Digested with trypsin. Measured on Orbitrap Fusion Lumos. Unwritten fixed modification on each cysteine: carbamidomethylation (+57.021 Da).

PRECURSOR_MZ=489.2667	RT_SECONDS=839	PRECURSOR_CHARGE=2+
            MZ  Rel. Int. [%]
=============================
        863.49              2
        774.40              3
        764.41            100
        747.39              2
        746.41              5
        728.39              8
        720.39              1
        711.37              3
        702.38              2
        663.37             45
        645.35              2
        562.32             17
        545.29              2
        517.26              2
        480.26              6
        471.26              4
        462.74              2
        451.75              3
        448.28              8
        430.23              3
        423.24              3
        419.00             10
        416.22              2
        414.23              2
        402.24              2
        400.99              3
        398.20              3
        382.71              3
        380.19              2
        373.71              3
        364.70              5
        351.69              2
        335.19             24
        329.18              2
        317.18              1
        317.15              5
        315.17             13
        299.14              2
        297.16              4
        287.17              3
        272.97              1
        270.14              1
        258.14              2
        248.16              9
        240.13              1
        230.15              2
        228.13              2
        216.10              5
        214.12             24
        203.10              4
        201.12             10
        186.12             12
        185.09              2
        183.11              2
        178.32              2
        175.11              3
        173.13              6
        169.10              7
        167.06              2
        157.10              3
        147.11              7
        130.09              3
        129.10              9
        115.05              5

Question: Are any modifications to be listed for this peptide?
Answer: No, there is none to report.

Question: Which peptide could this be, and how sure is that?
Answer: GGVTTNISTK
Confidence in the match: 0.99

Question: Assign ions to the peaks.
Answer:
- 115.05: b2
- 129.10: y1-H2O
- 130.09: y1-NH3
- 147.11: y1
- 157.10: internal GV
- 173.13: internal VT-CO
- 175.11: internal TT-CO
- 183.11: internal VT-H2O
- 185.09: internal TT-H2O
- 186.12: a3
- 201.12: internal VT
- 203.10: internal TT
- 214.12: b3
- 216.10: internal TN
- 228.13: internal NI
- 230.15: y2-H2O
- 240.13: internal GVT-H2O
- 248.16: y2
- 258.14: internal GVT
- 287.17: a4
- 297.16: b4-H2O
- 299.14: internal TTN-H2O
- 315.17: b4
- 317.15: internal TTN
- 317.18: y3-H2O
- 329.18: internal TNI
- 335.19: y3
- 373.71: y7-H2O²⁺
- 382.71: y7²⁺
- 398.20: b5-H2O
- 416.22: b5
- 423.24: y8-H2O²⁺
- 430.23: internal TTNI
- 448.28: y4
- 451.75: y9-H2O²⁺
- 480.26: parent-H2O²⁺
- 545.29: y5-NH3
- 562.32: y5
- 645.35: y6-H2O
- 663.37: y6
- 746.41: y7-H2O
- 747.39: y7-NH3
- 764.41: y7
- 863.49: y8

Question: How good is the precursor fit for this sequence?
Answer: The expected m/z is 489.2667, making the error -0.1 ppm.

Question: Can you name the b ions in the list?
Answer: b2, b3, b4 and b5.

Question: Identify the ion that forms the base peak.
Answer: m/z 764.41 is labelled y7, which refers to the last 7 residues (TTNISTK), charge 1+.